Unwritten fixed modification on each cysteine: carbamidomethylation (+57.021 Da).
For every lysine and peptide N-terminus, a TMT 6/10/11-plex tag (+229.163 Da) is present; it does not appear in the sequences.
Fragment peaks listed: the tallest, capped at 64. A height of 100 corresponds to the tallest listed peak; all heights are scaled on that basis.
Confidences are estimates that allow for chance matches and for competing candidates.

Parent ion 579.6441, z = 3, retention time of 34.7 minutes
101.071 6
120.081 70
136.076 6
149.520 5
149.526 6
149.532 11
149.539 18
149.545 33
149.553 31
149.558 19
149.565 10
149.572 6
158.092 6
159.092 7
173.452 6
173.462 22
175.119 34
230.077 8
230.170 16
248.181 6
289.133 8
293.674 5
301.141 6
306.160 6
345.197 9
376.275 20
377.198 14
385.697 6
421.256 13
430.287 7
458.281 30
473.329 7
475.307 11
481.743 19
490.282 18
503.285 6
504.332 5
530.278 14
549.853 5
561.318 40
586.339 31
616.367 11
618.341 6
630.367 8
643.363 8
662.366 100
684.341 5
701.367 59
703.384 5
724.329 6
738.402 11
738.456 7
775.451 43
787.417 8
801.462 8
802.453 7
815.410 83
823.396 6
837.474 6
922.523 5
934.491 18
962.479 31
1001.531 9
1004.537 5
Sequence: DLQDNFLTALAMR [0.99]
PTMs: only the fixed ones | Formula: C73[13C]4H126N19[15N]O23S | Calculated monoisotopic mass: 1735.9130 Da | Precursor error: -1.5 ppm | Explained intensity: 60% | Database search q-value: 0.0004 | Source protein: Cilia- and flagella-associated protein 299 (CFAP299, Q6V702) | Residues: 89-101
Matched peaks: 662.366 y6, 815.410 b5, 120.081 Imm-F, 701.367 b4, 775.451 y7, 561.318 y5, 175.119 y1, 586.339 b3, 962.479 b6, 458.281 b2, 490.282 y4, 230.170 tag ion, 377.198 y3, 345.197 b1, 289.133 y2-NH3, 787.417 a5, 230.077 internal DN, 430.287 a2, 306.160 y2, 158.092 y1-NH3, 101.071 Imm-Q, 922.523 y8, 684.341 b4-NH3

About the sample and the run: The sample under study is from Homo sapiens. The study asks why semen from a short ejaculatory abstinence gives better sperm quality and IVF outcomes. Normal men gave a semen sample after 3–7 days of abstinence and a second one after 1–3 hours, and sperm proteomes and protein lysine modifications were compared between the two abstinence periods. Sperm proteins digested with trypsin; label-free LC-MS/MS proteomics and analysis of lysine modifications (trimethyl, butyryl, propionyl, malonyl). Conditions of this sample: material: sperm from semen; clinical group: normal. The sample was digested using trypsin. Mass spectrometer Orbitrap Fusion, fragmentation HCD.